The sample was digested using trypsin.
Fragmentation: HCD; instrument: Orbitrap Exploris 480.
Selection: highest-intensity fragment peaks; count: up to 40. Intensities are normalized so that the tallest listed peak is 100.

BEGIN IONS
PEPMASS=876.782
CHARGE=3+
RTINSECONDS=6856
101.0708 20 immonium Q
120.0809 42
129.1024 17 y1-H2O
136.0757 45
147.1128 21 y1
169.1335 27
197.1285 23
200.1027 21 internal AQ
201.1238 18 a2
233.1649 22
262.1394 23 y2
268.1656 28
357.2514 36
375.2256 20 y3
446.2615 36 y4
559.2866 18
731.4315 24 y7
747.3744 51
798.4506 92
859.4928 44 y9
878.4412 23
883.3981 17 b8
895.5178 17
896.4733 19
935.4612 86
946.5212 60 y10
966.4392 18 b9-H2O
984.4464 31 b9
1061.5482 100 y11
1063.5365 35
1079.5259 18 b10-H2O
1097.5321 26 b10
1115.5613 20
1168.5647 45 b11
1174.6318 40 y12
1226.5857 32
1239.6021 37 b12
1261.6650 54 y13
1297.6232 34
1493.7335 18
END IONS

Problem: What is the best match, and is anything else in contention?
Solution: VETIHDGMTLAAQSLDSGATALALDK (99%)

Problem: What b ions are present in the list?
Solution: b8, b9, b10, b11 and b12.

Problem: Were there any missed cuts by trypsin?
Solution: It has none.